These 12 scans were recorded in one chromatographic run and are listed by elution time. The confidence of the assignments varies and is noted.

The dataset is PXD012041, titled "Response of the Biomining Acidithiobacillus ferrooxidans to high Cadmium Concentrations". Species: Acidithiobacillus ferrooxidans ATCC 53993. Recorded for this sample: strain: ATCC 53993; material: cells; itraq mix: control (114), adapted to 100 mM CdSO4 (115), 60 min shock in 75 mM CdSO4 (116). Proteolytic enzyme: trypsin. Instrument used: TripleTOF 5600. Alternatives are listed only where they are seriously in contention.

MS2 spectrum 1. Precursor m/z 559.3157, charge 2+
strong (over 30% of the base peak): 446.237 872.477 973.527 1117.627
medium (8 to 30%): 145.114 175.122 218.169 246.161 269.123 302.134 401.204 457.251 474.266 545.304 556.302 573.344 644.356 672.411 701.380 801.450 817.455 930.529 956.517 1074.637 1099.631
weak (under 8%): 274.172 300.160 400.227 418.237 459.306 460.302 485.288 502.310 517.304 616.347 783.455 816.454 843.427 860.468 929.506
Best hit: (itraq4)-TAEVVGLER (almost certain)
Monoisotopic mass: 1116.6261 Da
Mass error: -8.2 ppm
Residues the ladder does not order: G6-E8
Peak annotations: 175.122 y1, 474.266 y4, 573.344 y5, 672.411 y6, 801.450 y7, 872.477 y8, 246.161 b1, 446.237 b3, 545.304 b4, 556.302 y5-NH3, 418.237 a3

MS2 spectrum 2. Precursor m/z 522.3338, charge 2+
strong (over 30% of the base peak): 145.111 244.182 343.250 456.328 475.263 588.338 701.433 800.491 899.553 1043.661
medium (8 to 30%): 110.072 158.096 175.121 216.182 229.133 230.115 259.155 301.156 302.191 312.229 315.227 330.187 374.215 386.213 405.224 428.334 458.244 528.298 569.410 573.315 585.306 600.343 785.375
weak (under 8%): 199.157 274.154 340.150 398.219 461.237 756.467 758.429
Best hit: (itraq4)-VVLITGAAR (almost certain)
Monoisotopic mass: 1042.6621 Da
Mass error: -8.6 ppm
Residues the ladder does not order: G6-A8
Peak annotations: 175.121 y1, 374.215 y4, 475.263 y5, 588.338 y6, 701.433 y7, 800.491 y8, 244.182 b1, 343.250 b2, 456.328 b3, 569.410 b4, 229.133 y2-NH3, 458.244 y5-NH3, 216.182 a1, 428.334 a3, 230.115 int(TGA), 145.111 intact tag

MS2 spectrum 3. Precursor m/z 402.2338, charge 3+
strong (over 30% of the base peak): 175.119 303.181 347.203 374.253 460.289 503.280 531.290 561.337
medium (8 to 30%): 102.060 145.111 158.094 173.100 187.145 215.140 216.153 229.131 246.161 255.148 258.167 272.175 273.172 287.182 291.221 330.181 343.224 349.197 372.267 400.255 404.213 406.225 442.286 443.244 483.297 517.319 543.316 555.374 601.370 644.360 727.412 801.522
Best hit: (itraq4)-TGVEITITAR (almost certain)
Monoisotopic mass: 1203.6945 Da
Mass error: -12.4 ppm
Residues the ladder does not order: V3-E4, T8-A9
Peak annotations: 175.119 y1, 347.203 y3, 460.289 y4, 561.337 y5, 246.161 b1, 303.181 b2, 531.290 b4, 158.094 y1-NH3, 229.131 y2-NH3, 330.181 y3-NH3, 727.412 b6-H2O, 374.253 a3, 187.145 int(IT-CO), 215.140 int(IT), 145.111 intact tag

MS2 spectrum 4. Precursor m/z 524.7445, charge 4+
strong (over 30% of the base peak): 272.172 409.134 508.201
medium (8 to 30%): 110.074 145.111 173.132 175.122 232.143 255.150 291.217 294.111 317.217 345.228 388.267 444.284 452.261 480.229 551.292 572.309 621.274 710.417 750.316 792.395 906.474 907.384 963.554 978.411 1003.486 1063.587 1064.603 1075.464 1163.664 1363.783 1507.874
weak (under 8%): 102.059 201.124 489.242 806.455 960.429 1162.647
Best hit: (itraq4)-C(mmts)DVIEPATGQGYERDPR (highly likely)
Monoisotopic mass: 2094.9585 Da
Mass error: -4.6 ppm
Residues the ladder does not order: P6-D15
Peak annotations: 175.122 y1, 272.172 y2, 294.111 b1, 409.134 b2, 508.201 b3, 621.274 b4, 750.316 b5, 255.150 y2-NH3, 145.111 intact tag

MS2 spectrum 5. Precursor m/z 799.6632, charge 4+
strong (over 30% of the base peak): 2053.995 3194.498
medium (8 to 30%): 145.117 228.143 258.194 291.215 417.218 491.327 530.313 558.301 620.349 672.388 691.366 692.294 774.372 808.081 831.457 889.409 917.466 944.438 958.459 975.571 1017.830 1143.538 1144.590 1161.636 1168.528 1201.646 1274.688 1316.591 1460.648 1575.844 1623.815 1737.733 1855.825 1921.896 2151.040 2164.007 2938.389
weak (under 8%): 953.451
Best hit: (itraq4)-LEGNTDDRGTQEYNLALGEQRAETVK(itraq4) (highly likely)
Monoisotopic mass: 3194.6047 Da
Mass error: +5.9 ppm
Residues the ladder does not order: E2-N4, T5-D6, R8-E12, Y13-A16, G18-E19, Q20-E23, T24-V25
Peak annotations: 291.215 y1, 491.327 y3, 975.571 y7, 1161.636 y9, 808.081 y20(3+), 2938.389 y25, 258.194 b1, 558.301 b4, 774.372 b6, 889.409 b7, 1460.648 b12, 1921.896 b16, 1144.590 y9-NH3

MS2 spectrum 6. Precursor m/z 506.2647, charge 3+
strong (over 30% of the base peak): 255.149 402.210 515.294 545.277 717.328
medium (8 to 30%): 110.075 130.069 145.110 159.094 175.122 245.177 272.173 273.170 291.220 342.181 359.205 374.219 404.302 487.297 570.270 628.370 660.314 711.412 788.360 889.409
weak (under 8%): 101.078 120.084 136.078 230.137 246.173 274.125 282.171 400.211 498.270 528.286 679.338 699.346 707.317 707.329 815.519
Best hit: (itraq4)-QELITAGDWSPR (almost certain)
Monoisotopic mass: 1515.7803 Da
Mass error: -5.3 ppm
Residues the ladder does not order: none
Peak annotations: 175.122 y1, 272.173 y2, 359.205 y3, 545.277 y4, 660.314 y5, 717.328 y6, 788.360 y7, 889.409 y8, 273.170 b1, 402.210 b2, 515.294 b3, 628.370 b4, 255.149 y2-NH3, 342.181 y3-NH3, 498.270 b3-NH3, 711.412 b5-H2O, 245.177 a1, 374.219 a2, 487.297 a3, 159.094 immonium W, 145.110 intact tag

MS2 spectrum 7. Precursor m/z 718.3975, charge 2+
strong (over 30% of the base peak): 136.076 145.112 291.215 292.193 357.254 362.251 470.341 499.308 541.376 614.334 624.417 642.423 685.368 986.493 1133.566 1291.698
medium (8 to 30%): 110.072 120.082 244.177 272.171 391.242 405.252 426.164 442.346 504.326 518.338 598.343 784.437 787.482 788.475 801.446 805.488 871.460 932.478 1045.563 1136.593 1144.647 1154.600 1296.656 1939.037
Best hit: (itraq4)-FVLMVSTIEPR (highly likely)
Monoisotopic mass: 1434.8027 Da
Mass error: -15.5 ppm
Residues the ladder does not order: V5-E9, P10-R11
Peak annotations: 272.171 y2, 801.446 y7, 932.478 y8, 1045.563 y9, 1144.647 y10, 391.242 b2, 504.326 b3, 120.082 immonium F

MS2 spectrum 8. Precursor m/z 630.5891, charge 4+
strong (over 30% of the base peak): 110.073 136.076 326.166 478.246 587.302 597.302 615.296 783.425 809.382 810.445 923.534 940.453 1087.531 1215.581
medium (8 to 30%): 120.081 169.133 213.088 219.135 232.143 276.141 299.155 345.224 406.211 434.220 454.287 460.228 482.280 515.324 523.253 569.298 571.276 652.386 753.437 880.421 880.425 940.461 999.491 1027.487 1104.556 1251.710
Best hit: (itraq4)-SIHDPDAFIQTNILGTHNLLR (more likely than not); else (itraq4)-SIHDPDAFIQTNIIGTHNLLR (less likely)
The I/L forms fit the peaks equally well.
Peak annotations, taking the likeliest candidate: 515.324 y4, 652.386 y5, 753.437 y6, 810.445 y7, 923.534 y8, 1251.710 y11, 232.143 b1, 345.224 b2, 482.280 b3, 597.302 b4, 299.155 b4(2+), 809.382 b6, 880.425 b7, 1027.487 b8, 454.287 a3, 999.491 a8, 110.073 immonium H, 120.081 immonium F

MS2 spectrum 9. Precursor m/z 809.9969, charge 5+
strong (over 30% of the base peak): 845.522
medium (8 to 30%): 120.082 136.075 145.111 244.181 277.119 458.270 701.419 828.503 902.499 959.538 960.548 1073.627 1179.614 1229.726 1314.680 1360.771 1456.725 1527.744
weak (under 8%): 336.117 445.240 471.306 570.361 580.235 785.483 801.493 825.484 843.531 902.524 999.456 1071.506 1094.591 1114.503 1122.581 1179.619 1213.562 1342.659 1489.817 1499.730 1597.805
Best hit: (itraq4)-VVDGK(itraq4)DGYGYNAATDEYGDMFEMGVIDPTK(itraq4)VTR (highly likely)
Monoisotopic mass: 4044.9451 Da
Mass error: +0.8 ppm
Residues the ladder does not order: V2-D3, G4-D6, A13-F21, G24-V25, P28-R33
Peak annotations: 845.522 y6, 960.548 y7, 1073.627 y8, 1229.726 y10, 1360.771 y11, 1489.817 y12, 244.181 b1, 458.270 b3, 902.524 b6, 959.538 b7, 1122.581 b8, 1179.619 b9, 1342.659 b10, 1456.725 b11, 1527.744 b12, 828.503 y6-NH3, 1314.680 a10, 277.119 int(FE), 336.117 int(DGY), 471.306 int(PTK(itraq4)), 120.082 immonium F, 136.075 immonium Y

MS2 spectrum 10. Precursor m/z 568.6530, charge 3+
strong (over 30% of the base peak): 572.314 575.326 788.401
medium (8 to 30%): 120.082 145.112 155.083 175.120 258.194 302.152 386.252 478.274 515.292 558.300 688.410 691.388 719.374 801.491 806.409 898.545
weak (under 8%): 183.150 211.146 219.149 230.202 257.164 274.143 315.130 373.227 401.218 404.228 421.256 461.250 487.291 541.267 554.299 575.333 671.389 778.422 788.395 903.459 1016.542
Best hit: (itraq4)-IQEGFSPLLPGFVR (almost certain)
Monoisotopic mass: 1702.9528 Da
Mass error: -9.2 ppm
Residues the ladder does not order: F12-V13
Peak annotations: 175.120 y1, 421.256 y3, 478.274 y4, 575.333 y5, 688.410 y6, 801.491 y7, 898.545 y8, 258.194 b1, 386.252 b2, 515.292 b3, 572.314 b4, 719.374 b5, 806.409 b6, 903.459 b7, 1016.542 b8, 257.164 y2-NH3, 404.228 y3-NH3, 461.250 y4-NH3, 558.300 y5-NH3, 671.389 y6-NH3, 554.299 b4-H2O, 788.401 b6-H2O, 230.202 a1, 487.291 a3, 691.388 a5, 778.422 a6, 315.130 int(QEG), 401.218 int(PGFV), 120.082 immonium F

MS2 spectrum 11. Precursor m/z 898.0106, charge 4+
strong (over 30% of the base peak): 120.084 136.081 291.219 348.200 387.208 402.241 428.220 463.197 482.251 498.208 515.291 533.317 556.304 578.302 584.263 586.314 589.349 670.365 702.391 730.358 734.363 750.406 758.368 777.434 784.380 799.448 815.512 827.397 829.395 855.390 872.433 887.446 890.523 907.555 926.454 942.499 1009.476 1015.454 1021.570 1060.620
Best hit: (itraq4)-GK(itraq4)VIEIIK(itraq4)GGAVSEVEVETSAGIITSVITTR (about even)
Peak annotations: 589.349 y5, 777.434 y7, 890.523 y8, 1060.620 y10, 815.512 b5, 907.555 b14(2+)

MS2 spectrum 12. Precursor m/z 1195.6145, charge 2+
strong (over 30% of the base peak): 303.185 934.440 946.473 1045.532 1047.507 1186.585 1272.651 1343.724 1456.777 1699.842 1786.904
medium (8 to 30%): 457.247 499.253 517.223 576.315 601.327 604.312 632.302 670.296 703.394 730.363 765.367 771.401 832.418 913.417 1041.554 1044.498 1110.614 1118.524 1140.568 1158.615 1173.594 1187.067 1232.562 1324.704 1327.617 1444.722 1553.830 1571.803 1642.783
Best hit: (itraq4)-GTPGFSGADLANLVNEAALMAAR (almost certain)
Monoisotopic mass: 2389.2182 Da
Mass error: -1.6 ppm
Residues the ladder does not order: G1-T2, P3-G4, G7-A8, A17-R23
Peak annotations: 703.394 y7, 832.418 y8, 946.473 y9, 1045.532 y10, 1158.615 y11, 1272.651 y12, 1343.724 y13, 1456.777 y14, 1571.803 y15, 1699.842 y17, 1786.904 y18, 1044.498 y21(2+), 457.247 b4, 604.312 b5, 934.440 b9, 1047.507 b10, 1444.722 b14, 1553.830 y15-H2O, 730.363 b7-H2O, 576.315 a5, 1186.585 precursor-H2O(2+), 1187.067 precursor-NH3(2+)